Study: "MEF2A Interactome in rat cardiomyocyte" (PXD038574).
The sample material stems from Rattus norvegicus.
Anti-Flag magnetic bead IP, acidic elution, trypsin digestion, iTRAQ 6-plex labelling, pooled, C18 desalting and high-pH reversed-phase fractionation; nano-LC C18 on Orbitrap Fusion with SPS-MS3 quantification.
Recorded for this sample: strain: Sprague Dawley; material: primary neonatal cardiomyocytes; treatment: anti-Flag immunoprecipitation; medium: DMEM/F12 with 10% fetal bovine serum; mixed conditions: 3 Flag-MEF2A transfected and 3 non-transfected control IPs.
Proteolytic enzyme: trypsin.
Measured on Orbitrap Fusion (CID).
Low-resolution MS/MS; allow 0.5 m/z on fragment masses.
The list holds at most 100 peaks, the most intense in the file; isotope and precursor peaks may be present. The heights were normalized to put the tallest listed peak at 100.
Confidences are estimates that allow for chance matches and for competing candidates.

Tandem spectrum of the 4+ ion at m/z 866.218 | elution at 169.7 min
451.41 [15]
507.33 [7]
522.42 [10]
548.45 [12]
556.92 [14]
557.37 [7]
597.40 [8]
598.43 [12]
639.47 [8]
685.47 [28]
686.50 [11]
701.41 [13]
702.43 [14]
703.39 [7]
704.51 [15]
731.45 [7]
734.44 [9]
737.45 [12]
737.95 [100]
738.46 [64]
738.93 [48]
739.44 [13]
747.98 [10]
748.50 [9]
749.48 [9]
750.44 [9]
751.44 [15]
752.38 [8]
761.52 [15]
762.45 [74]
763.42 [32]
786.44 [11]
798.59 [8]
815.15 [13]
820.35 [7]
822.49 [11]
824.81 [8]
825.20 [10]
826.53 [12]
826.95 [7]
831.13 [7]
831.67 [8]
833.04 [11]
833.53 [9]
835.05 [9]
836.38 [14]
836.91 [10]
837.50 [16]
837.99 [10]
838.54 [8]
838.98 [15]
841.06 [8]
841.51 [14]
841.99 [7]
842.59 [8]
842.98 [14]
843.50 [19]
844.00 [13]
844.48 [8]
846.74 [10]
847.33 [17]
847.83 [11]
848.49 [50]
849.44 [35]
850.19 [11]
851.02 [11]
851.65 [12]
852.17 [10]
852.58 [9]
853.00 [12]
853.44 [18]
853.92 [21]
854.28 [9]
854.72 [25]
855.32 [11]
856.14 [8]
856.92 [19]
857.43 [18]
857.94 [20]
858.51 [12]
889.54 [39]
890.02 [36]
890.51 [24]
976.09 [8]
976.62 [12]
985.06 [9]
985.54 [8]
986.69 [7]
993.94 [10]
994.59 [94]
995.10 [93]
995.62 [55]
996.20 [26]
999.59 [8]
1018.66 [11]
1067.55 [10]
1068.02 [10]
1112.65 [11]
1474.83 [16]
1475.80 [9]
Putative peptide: (itraq8)-EMYTLGITNFPIPGEPGFPLNAIYAK(itraq8), highly likely, 90%
Modifications: an iTRAQ 8-plex tag on the N-terminus and an iTRAQ 8-plex tag on K26
Molecular formula: C149[13C]14H249N35[15N]2O43S
Explained intensity: 21%
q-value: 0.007
Precursor neutral mass: 3460.843 Da
Order not fixed by the main ion series: E1-G6, T8-N9, P11-I12, G14-A22
Fragment annotation:
| m/z | ion |
|---|---|
| 451.41 | y1 |
| 522.42 | y2 |
| 685.47 | y3 |
| 798.59 | y4 |
| 841.06 | y13^2 |
| 889.54 | y14^2 |
| 994.59 | y16^2 |
| 1068.02 | y17^2 |
| 999.59 | b6 |
| 1112.65 | b7 |
| 1474.83 | b10 |
| 737.95 | b10^2 |
| 985.54 | y16-18^2 |
| 686.50 | y3 iso1 |
| 1475.80 | b10 iso1 |